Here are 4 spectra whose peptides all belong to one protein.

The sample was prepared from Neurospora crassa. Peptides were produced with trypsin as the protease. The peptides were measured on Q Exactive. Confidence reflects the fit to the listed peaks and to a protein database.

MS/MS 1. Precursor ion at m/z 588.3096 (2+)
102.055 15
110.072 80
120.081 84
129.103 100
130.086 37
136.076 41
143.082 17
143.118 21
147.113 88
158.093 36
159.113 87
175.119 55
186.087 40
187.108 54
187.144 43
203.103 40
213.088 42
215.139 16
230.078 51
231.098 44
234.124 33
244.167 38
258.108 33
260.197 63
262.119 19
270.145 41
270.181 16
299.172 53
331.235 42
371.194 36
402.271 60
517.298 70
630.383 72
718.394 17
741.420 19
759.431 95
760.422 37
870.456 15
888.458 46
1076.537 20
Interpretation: VSTEELDAALK
Assignment confidence: high, 99%
Matched peaks: 147.113 is y1 | 260.197 is y2 | 331.235 is y3 | 402.271 is y4 | 517.298 is y5 | 630.383 is y6 | 759.431 is y7 | 187.108 is b2 | 129.103 is y1-H2O | 130.086 is y1-NH3 | 741.420 is y7-H2O | 870.456 is y8-H2O | 270.145 is b3-H2O | 159.113 is a2 | 143.082 is internal-AA | 203.103 is internal-TE-CO | 213.088 is internal-TE-H2O | 231.098 is internal-TE | 258.108 is internal-DAA | 371.194 is internal-LDAA | 102.055 is E immonium

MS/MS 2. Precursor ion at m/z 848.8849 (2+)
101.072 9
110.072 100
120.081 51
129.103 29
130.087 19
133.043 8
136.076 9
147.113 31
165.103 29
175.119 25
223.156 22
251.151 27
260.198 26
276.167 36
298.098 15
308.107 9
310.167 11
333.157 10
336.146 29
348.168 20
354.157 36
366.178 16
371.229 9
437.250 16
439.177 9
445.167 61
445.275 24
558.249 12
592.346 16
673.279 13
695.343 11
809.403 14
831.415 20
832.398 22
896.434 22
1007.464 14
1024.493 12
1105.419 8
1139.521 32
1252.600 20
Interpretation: FC[Carbamidomethyl]HLDQSGC[Carbamidomethyl]FGQLK
Assignment confidence: high, 99%
Matched peaks: 147.113 is y1 | 260.198 is y2 | 445.275 is y4 | 592.346 is y5 | 809.403 is y7 | 896.434 is y8 | 1024.493 is y9 | 1139.521 is y10 | 1252.600 is y11 | 695.343 is y12++ | 308.107 is b2 | 445.167 is b3 | 558.249 is b4 | 673.279 is b5 | 1105.419 is b9 | 129.103 is y1-H2O | 130.087 is y1-NH3 | 371.229 is y3-NH3 | 1007.464 is y9-NH3 | 223.156 is internal-HL-CO | 251.151 is internal-HL | 298.098 is internal-C[Carbamidomethyl]H | 333.157 is internal-FGQ | 366.178 is internal-HLD | 101.072 is Q immonium | 110.072 is H immonium | 120.081 is F immonium | 133.043 is C(cam) immonium

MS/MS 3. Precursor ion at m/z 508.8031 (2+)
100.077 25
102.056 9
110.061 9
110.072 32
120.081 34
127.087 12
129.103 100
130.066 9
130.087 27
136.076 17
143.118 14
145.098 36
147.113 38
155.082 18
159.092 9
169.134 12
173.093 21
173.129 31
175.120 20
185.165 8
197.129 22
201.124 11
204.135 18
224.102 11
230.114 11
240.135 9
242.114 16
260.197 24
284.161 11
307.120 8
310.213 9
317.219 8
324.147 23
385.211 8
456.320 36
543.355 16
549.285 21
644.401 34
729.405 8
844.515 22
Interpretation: ATSLTSPVLK
Assignment confidence: high, 99%
Matched peaks: 147.113 is y1 | 260.197 is y2 | 456.320 is y4 | 543.355 is y5 | 644.401 is y6 | 844.515 is y8 | 173.093 is b2 | 129.103 is y1-H2O | 130.087 is y1-NH3 | 155.082 is b2-H2O | 242.114 is b3-H2O | 145.098 is a2 | 284.161 is internal-SPV | 310.213 is internal-PVL | 385.211 is internal-TSPV

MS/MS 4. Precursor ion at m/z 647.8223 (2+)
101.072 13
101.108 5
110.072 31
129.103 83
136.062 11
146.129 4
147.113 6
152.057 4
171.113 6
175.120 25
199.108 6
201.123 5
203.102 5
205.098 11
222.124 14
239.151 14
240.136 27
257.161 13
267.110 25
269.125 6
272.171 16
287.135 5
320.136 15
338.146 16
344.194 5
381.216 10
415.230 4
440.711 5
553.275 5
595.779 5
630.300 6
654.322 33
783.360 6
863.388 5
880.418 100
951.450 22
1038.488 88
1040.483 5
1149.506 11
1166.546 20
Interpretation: KQSAPEGSYTAR
Assignment confidence: high, 99%
Matched peaks: 175.120 is y1 | 654.322 is y6 | 783.360 is y7 | 880.418 is y8 | 440.711 is y8++ | 951.450 is y9 | 1038.488 is y10 | 1166.546 is y11 | 257.161 is b2 | 344.194 is b3 | 415.230 is b4 | 863.388 is y8-NH3 | 239.151 is b2-H2O | 240.136 is b2-NH3 | 101.108 is a1 | 269.125 is internal-QSA-H2O | 287.135 is internal-QSA | 101.072 is Q immonium

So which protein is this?
Histidine biosynthesis trifunctional protein (his-3, P07685).

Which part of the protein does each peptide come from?
FCHLDQSGCFGQLK (285-298), KQSAPEGSYTAR (311-322), VSTEELDAALK (440-450), ATSLTSPVLK (489-498).

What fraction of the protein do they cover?
5% (47 of 870 residues).